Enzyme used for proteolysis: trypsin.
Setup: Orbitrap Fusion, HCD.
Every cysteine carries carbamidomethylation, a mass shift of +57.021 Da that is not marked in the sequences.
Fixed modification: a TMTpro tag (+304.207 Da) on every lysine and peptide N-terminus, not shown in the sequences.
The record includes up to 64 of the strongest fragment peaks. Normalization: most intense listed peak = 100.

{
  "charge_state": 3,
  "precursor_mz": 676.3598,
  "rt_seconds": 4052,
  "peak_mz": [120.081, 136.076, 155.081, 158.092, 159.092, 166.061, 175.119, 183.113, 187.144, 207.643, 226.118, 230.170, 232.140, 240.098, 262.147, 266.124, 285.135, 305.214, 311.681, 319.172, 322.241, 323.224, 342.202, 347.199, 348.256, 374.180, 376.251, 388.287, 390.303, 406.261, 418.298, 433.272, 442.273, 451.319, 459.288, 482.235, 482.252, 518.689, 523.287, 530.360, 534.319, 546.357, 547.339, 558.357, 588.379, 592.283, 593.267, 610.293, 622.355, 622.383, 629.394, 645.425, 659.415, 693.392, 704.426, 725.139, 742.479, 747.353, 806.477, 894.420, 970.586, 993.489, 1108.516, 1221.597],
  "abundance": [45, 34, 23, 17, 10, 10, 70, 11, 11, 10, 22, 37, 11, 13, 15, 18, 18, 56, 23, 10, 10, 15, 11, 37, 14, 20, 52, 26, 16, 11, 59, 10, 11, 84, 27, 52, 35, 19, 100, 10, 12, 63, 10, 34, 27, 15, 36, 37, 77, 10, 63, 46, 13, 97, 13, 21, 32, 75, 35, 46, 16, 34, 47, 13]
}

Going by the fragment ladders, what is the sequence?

The neutral mass calculated from the precursor m/z 676.3598 and charge 3+ is 2026.058 Da.

y series, C-terminal end first, starting from the mass of water plus a proton (19.018):
y1 175.119: +156.101 = R
y2 232.140: +57.021 = G
y3 319.172: +87.032 = S
y4 482.235: +163.063 = Y
y5 610.293: +128.058 = Q
y6 747.353: +137.060 = H
y7 894.420: +147.067 = F
y8 993.489: +99.069 = V
y9 1108.516: +115.027 = D
y10 1221.597: +113.081 = L/I
Subtracting the last y ion from MH+: 805.47 = a gap (residues unknown)

Beginning at a proton (1.007), read the b ions from the N-terminus:
b1 376.251: +375.244 = A with the terminal +304.21
b2 523.287: +147.036 = M(+15.99)
b3 622.355: +99.068 = V
b4 693.392: +71.037 = A
b5 806.477: +113.085 = L/I

AM[Oxidation]VALIDVFHQYSGR matches; calculated mass 2026.063 Da. Caveat: nothing in these steps tells L from I.

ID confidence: confident
Ions assigned:
120.08,F immonium
136.08,Y immonium
158.09,y1-NH3
175.12,y1
232.14,y2
266.12,internal HQ
285.14,internal FH
305.21,whole tag
319.17,y3
342.20,internal LID
348.26,a1
374.18,y6^2
376.25,b1
459.29,b2-CH4SO
482.24,y4
523.29,b2
558.36,b3-CH4SO
592.28,y5-H2O
593.27,y5-NH3
610.29,y5
622.36,b3
629.39,b4-CH4SO
693.39,b4
742.48,b5-CH4SO
747.35,y6
806.48,b5
894.42,y7
970.59,b7-CH4SO
993.49,y8
1108.52,y9
1221.60,y10